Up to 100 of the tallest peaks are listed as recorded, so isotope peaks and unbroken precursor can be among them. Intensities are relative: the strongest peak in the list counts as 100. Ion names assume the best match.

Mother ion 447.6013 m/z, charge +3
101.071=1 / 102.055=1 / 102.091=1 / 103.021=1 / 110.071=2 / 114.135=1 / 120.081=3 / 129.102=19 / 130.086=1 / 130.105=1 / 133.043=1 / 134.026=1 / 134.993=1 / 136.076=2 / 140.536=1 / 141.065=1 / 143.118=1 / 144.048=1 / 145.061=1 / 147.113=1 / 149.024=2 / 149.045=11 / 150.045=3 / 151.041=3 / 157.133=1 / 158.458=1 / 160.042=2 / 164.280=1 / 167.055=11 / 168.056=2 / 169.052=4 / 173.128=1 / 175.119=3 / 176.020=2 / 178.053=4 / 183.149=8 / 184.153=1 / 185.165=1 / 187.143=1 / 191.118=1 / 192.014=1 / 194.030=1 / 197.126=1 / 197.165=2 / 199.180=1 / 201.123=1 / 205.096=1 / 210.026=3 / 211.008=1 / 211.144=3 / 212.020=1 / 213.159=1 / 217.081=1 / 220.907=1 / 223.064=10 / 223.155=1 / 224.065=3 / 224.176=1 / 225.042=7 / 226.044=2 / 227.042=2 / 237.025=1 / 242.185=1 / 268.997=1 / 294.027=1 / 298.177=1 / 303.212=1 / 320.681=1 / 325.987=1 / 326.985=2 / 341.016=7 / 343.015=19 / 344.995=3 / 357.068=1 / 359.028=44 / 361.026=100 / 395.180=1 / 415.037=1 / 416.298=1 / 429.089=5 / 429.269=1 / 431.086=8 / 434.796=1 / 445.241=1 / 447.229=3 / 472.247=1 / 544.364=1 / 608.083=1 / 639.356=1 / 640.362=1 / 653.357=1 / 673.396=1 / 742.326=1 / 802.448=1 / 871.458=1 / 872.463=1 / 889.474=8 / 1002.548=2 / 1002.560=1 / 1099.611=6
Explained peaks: 175.119 [y1+], 303.212 [y2+], 416.298 [y3+], 673.396 [y5+], 802.448 [y6+], 889.474 [y7+], 445.241 [y7++], 1002.560 [y8+], 1099.611 [y9+], 242.185 [b2+], 871.458 [y7-H2O+], 224.176 [b2-H2O+], 101.071 [Imm-Q], 102.055 [Imm-E]
Suggested sequence: KLPLSEEQLKR, 90%
Molecular formula: C59H105N17O18
Calculated mass: 1339.7823 Da
Matched intensity: 7%
Backbone bonds with an ion: 8 of 10
Neutral mass: 1339.782 Da

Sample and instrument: The proteins were cleaved with trypsin. Mass spectrometer: Orbitrap Fusion. Note that fragments of known charge are reported as if singly charged.